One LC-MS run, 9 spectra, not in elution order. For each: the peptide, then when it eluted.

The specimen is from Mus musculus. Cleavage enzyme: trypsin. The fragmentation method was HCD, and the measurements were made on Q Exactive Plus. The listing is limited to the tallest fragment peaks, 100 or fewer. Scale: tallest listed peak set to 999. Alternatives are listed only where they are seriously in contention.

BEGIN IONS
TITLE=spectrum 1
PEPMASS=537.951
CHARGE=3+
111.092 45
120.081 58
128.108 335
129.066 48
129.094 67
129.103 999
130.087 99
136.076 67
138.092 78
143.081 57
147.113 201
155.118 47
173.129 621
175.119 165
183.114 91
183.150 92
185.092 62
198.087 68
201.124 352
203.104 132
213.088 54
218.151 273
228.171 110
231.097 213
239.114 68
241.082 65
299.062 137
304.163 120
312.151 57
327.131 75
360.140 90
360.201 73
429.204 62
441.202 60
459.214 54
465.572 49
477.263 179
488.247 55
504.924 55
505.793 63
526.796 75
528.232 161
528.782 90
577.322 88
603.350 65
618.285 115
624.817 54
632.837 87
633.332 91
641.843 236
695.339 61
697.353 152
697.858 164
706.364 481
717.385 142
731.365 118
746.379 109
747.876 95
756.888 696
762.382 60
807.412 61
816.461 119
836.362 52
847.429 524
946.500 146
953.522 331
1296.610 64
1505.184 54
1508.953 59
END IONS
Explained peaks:
147.113,y1+
218.151,y2+
603.350,y5+
717.385,y6+
816.461,y7+
953.522,y8+
477.263,y8++
526.796,y9++
577.322,y10++
641.843,y11++
706.364,y12++
756.888,y13++
504.924,y13+++
201.124,b2+
459.214,b4+
633.332,b11++
697.858,b12++
129.103,y1-H2O+
130.087,y1-NH3+
632.837,y11-H2O++
697.353,y12-H2O++
747.876,y13-H2O++
183.114,b2-H2O+
441.202,b4-H2O+
624.817,b11-NH3++
173.129,a2+
203.104,int(TE-CO)
213.088,int(TE-H2O)
231.097,int(TE)
360.140,int(TEE)
Peptide call: VTEETVHVNKQEAK, firm, 99%
RT (min): 49.1

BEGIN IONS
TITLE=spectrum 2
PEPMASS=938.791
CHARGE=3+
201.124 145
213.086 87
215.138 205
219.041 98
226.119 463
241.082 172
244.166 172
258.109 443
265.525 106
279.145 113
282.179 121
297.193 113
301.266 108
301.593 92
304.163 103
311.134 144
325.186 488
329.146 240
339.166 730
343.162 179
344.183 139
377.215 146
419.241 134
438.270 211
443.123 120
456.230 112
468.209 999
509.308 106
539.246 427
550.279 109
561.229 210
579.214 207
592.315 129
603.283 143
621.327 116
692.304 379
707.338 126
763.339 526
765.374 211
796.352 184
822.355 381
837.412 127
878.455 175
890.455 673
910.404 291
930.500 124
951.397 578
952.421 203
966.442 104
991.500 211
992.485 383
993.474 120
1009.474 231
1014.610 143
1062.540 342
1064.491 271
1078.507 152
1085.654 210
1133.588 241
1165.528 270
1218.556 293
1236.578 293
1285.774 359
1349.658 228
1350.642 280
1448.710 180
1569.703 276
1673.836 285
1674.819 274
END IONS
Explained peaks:
377.215,y3+
592.315,y5+
707.338,y6+
822.355,y7+
951.397,y8+
1064.491,y9+
1165.528,y10+
1236.578,y11+
1349.658,y12+
1448.710,y13+
1673.836,y15+
837.412,y15++
339.166,b3+
468.209,b4+
539.246,b5+
796.352,b7+
1218.556,y11-H2O+
992.485,b9-H2O+
311.134,int(QEA-H2O)
325.186,int(PQV)
329.146,int(QEA)
344.183,int(ETL)
438.270,int(PQVL)
456.230,int(MPQV)
509.308,int(PQVLA)
Peptide call: (-17.03)-QVQEAQETLMPQVLATLEDDSQTTR, firm, 99%
RT (min): 148.3

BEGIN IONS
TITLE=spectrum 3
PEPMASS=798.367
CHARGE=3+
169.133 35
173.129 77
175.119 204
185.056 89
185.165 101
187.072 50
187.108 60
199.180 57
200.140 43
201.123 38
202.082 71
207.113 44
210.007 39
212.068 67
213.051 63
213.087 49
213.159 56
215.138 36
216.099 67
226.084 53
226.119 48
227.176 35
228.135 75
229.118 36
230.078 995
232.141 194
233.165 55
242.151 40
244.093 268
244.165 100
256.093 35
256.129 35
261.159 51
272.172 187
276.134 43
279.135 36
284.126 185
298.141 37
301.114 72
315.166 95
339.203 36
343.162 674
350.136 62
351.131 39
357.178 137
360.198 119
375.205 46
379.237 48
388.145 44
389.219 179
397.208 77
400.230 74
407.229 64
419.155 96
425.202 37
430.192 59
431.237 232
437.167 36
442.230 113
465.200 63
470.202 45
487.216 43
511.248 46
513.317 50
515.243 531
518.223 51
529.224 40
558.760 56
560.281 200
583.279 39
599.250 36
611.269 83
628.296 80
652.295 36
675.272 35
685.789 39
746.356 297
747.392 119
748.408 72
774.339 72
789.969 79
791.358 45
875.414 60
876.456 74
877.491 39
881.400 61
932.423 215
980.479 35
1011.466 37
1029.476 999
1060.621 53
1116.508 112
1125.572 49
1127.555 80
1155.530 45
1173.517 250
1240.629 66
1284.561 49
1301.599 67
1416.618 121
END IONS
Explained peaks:
175.119,y1+
232.141,y2+
360.198,y3+
431.237,y4+
560.281,y5+
746.356,y6+
932.423,y8+
1029.476,y9+
515.243,y9++
1116.508,y10+
558.760,y10++
1301.599,y12+
1416.618,y13+
230.078,b2+
343.162,b3+
442.230,b4+
628.296,b6+
791.358,b7+
1011.466,y9-H2O+
1155.530,y11-H2O+
1284.561,y12-NH3+
212.068,b2-H2O+
213.051,b2-NH3+
425.202,b4-NH3+
611.269,b6-NH3+
774.339,b7-NH3+
202.082,a2+
315.166,a3+
185.165,int(LV-CO)
187.072,int(DA)
187.108,int(SV)
200.140,int(NL-CO)
213.159,int(LV)
216.099,int(DQ-CO)
228.135,int(NL)
244.093,int(DQ)
284.126,int(PGE)
301.114,int(DQG)
350.136,int(DAY)
388.145,int(DQGS)
430.192,int(SVDQ)
437.167,int(DAYS)
465.200,int(YSVD)
470.202,int(PGEW)
599.250,int(PGEWE)
Peptide call: DNLVDAYSVDQGSPGEWEAQGR, good, 90%
RT (min): 110.9

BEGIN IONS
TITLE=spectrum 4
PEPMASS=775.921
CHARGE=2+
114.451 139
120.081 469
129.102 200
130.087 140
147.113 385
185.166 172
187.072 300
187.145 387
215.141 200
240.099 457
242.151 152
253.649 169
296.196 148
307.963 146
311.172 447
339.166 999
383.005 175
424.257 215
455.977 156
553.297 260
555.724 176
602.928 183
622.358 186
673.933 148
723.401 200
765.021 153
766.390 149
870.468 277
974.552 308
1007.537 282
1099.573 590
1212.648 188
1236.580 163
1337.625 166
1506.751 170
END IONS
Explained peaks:
147.113,y1+
622.358,y5+
723.401,y6+
870.468,y7+
1099.573,y9+
1212.648,y10+
240.099,b2+
339.166,b3+
553.297,b5+
129.102,y1-H2O+
130.087,y1-NH3+
311.172,a3+
187.145,int(IT-CO)
215.141,int(IT)
120.081,Imm-F
Peptide call: (-17.03)-QQVITQFTSQFLK, firm, 99%
RT (min): 145.4

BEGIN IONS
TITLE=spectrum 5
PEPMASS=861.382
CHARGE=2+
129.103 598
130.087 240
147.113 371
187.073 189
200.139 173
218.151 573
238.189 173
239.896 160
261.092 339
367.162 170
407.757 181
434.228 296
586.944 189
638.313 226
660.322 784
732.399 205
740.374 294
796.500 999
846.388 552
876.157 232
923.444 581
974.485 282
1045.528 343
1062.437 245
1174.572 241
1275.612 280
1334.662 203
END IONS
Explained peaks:
147.113,y1+
218.151,y2+
434.228,y4+
660.322,y6+
846.388,y8+
974.485,y9+
1045.528,y10+
1174.572,y11+
1275.612,y12+
638.313,y12++
187.073,b2+
1062.437,b10+
129.103,y1-H2O+
130.087,y1-NH3+
200.139,y2-H2O+
261.092,int(EM)
Peptide call: GEMETEAKGEPESEAK, firm, 99%
RT (min): 58.4

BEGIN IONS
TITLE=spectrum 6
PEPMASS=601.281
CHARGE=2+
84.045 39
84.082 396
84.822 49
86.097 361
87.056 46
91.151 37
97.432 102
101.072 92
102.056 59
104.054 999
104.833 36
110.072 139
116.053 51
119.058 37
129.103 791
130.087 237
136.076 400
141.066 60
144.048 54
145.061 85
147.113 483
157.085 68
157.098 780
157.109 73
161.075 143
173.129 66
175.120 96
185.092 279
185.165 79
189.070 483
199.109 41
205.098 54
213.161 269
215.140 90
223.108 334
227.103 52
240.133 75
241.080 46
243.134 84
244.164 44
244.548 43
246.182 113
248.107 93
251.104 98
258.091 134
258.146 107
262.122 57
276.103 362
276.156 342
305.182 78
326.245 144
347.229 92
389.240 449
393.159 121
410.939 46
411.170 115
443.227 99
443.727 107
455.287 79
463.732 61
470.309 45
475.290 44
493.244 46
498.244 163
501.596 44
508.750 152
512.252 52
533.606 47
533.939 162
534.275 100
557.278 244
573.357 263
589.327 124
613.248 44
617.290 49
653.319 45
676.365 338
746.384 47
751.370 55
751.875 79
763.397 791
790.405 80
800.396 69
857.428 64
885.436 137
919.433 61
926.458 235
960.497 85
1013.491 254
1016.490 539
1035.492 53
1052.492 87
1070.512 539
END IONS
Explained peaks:
147.113,y1+
246.182,y2+
347.229,y3+
475.290,y4+
589.327,y5+
676.365,y6+
763.397,y7+
926.458,y8+
463.732,y8++
1013.491,y9+
1070.512,y10+
189.070,b2+
276.103,b3+
129.103,y1-H2O+
130.087,y1-NH3+
498.244,y9-H2O++
1052.492,y10-H2O+
258.091,b3-H2O+
161.075,a2+
248.107,a3+
443.227,int(NQTV)
84.045,Imm-Q-NH3
84.082,Imm-K-NH3
87.056,Imm-N
101.072,Imm-Q
104.054,Imm-M
136.076,Imm-Y
Peptide call: MGSYSSNQTVK, firm, 99%
RT (min): 58.5

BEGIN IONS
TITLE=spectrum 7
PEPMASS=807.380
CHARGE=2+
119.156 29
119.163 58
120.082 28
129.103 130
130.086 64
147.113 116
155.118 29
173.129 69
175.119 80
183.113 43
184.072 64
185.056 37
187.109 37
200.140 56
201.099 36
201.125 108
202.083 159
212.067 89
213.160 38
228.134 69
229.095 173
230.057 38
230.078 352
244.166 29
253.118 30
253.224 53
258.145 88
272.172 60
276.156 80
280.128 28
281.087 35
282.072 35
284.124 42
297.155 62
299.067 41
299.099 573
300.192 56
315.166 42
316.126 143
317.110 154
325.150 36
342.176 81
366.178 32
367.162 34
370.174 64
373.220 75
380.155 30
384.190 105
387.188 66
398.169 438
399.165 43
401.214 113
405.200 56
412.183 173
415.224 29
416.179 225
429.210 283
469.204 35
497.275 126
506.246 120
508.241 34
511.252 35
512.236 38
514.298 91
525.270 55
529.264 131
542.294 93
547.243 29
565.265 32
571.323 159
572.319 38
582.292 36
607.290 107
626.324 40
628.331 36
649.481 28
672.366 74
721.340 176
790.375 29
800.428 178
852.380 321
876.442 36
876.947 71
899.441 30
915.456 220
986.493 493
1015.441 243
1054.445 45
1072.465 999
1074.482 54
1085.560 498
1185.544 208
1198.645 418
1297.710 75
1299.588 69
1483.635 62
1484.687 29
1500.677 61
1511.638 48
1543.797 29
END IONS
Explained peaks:
147.113,y1+
276.156,y2+
405.200,y3+
506.246,y4+
607.290,y5+
721.340,y6+
852.380,y7+
1015.441,y8+
1072.465,y9+
1185.544,y10+
1299.588,y11+
1500.677,y13+
201.125,b2+
315.166,b3+
429.210,b4+
542.294,b5+
129.103,y1-H2O+
130.086,y1-NH3+
258.145,y2-H2O+
387.188,y3-H2O+
1054.445,y9-H2O+
1483.635,y13-NH3+
183.113,b2-H2O+
297.155,b3-H2O+
412.183,b4-NH3+
525.270,b5-NH3+
582.292,b6-NH3+
173.129,a2+
401.214,a4+
514.298,a5+
316.126,int(SNN)
342.176,int(NNL)
Peptide call: ISNNLGYMNTTEEK, firm, 99%
RT (min): 82.8

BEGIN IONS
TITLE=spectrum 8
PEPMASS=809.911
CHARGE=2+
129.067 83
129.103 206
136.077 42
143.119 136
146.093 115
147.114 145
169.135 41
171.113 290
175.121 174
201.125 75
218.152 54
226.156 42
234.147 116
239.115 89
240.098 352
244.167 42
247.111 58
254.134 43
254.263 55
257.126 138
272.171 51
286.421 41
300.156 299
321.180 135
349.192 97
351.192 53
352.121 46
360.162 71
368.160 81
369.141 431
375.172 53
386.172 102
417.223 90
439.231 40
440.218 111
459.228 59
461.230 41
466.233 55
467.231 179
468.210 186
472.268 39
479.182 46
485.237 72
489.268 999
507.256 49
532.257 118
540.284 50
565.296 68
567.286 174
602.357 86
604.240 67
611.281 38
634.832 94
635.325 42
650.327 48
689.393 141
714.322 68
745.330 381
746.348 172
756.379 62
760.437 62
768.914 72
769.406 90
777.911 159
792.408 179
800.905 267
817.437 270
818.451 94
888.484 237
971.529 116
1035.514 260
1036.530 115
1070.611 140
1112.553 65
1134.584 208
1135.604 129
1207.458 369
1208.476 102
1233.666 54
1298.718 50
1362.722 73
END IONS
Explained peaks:
147.114,y1+
234.147,y2+
321.180,y3+
489.268,y5+
602.357,y6+
689.393,y7+
760.437,y8+
817.437,y9+
888.484,y10+
1035.514,y11+
1134.584,y12+
1233.666,y13+
1362.722,y14+
257.126,b2+
386.172,b3+
485.237,b4+
129.103,y1-H2O+
971.529,y11-CH4SO+
239.115,b2-H2O+
240.098,b2-NH3+
368.160,b3-H2O+
369.141,b3-NH3+
467.231,b4-H2O+
468.210,b4-NH3+
567.286,b5-NH3+
714.322,b6-NH3+
1112.553,b11-H2O+
777.911,prec-CH4SO++
800.905,prec-H2O++
129.067,int(AG)
201.125,int(SL)
247.111,int(VM(+15.99))
375.172,int(VM(+15.99)AG)
417.223,int(VVM(+15.99)A)
Peptide call: QQEVVM(+15.99)AGASLPASSK, firm, 99%
RT (min): 79.0

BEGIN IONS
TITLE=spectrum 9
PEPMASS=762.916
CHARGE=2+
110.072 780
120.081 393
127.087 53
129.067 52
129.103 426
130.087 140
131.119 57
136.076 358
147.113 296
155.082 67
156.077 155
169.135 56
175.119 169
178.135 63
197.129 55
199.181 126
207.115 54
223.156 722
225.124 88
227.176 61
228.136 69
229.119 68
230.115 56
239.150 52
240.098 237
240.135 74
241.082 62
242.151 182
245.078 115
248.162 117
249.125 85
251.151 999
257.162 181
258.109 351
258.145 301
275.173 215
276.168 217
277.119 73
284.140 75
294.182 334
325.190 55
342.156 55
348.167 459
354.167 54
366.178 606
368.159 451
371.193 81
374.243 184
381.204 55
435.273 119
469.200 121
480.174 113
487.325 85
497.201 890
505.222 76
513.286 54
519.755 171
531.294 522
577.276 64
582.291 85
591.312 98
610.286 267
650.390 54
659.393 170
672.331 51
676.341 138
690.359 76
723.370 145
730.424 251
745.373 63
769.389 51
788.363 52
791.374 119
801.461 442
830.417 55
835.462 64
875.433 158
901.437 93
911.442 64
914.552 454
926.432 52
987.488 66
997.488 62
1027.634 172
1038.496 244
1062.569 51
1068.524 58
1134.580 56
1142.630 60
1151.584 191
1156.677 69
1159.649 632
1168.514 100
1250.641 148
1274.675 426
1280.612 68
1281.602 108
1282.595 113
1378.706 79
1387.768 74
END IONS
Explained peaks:
147.113,y1+
275.173,y2+
374.243,y3+
487.325,y4+
650.390,y5+
835.462,y7+
1159.649,y10+
1274.675,y11+
1387.768,y12+
251.151,b2+
366.178,b3+
577.276,b5+
690.359,b6+
381.204,b7++
875.433,b8+
1038.496,b9+
519.755,b9++
1151.584,b10+
1250.641,b11+
1378.706,b12+
129.103,y1-H2O+
130.087,y1-NH3+
257.162,y2-H2O+
258.145,y2-NH3+
1142.630,y10-NH3+
348.167,b3-H2O+
1134.580,b10-NH3+
223.156,a2+
228.136,int(NL)
229.119,int(LD)
325.190,int(PNL)
110.072,Imm-H
136.076,Imm-Y
Peptide call: HLDPNLANYLVQK, firm, 99%
RT (min): 100.1